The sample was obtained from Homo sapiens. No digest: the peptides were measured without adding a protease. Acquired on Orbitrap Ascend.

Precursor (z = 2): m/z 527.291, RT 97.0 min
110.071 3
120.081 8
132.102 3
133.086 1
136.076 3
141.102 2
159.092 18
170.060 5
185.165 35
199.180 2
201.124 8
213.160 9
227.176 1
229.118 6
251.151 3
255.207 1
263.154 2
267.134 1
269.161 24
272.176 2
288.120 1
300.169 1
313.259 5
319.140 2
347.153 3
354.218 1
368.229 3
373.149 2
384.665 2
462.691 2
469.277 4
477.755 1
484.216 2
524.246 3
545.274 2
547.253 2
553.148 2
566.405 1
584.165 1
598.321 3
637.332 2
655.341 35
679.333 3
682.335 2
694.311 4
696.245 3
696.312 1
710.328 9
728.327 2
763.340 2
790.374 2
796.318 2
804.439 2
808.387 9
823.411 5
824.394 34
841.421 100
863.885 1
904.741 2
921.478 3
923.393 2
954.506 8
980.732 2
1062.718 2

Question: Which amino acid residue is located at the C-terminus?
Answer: L/I, leucine or isoleucine.

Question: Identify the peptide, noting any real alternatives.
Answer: VLWGETVHL, confident, 99%

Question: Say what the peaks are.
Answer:
y7 841.42
y6 655.34
a2 185.17
y2 269.16
imm(W) 159.09
b2 213.16
y8 954.51
internal TV 201.12
y7-H2O 823.41
y4 469.28
imm(H) 110.07
y1 132.10
y5 598.32
y3 368.23
y2-H2O 251.15
internal WGE 373.15
internal LW-CO 272.18
y6-H2O 637.33
internal GET 288.12
y8++ 477.76
internal LW 300.17